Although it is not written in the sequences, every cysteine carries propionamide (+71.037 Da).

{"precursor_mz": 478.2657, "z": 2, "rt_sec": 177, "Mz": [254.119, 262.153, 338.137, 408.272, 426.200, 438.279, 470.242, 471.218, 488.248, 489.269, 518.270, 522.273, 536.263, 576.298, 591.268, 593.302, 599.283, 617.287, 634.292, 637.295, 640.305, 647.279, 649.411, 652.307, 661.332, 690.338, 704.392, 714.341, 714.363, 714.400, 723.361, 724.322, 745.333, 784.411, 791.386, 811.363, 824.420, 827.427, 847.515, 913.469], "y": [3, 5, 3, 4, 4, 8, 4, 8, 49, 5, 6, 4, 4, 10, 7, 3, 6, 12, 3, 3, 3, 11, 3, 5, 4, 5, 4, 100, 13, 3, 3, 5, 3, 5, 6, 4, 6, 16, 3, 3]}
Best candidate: KLPEPESR (high, 99%)
PTMs: none | Explained intensity: 56% | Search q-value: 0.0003 | Source protein: Cell surface glycoprotein MUC18 (MCAM, P43121) | Protein's organism: Homo sapiens | Observed mass: 954.517 Da | Residues whose order the peaks leave open: P5-E6, S7-R8
Marked peaks: {"262.153": "y2", "488.248": "y4", "617.287": "y5", "714.341": "y6", "827.427": "y7", "470.242": "y4-H2O", "471.218": "y4-NH3", "599.283": "y5-H2O"}

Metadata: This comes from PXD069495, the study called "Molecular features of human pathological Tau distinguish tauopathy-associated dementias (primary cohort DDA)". organism=Homo sapiens. Sample conditions: material: cerebral cortex; clinical group: Alzheimer disease; extract: sarkosyl-insoluble fraction. The proteins underwent trypsin digestion. Run on timsTOF Pro.